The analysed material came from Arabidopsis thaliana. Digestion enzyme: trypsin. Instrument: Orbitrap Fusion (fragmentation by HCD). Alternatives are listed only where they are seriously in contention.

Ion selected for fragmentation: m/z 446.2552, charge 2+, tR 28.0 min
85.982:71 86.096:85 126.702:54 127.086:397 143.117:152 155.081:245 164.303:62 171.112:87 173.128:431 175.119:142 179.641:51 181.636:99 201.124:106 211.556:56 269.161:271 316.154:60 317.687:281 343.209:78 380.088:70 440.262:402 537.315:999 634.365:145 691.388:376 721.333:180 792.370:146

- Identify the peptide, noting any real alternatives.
  SLGPPPPAR
ID confidence: near certain

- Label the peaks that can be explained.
  * 86.096 = immonium L/I
* 127.086 = int. GP-28
* 143.117 = int. LG-28
* 155.081 = int. GP
* 171.112 = int. LG
* 173.128 = a2
* 175.119 = y1
* 201.124 = b2
* 269.161 = y5(2+)
* 317.687 = y6(2+)
* 343.209 = y3
* 440.262 = y4
* 537.315 = y5
* 634.365 = y6
* 691.388 = y7

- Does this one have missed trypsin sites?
  No missed cleavages.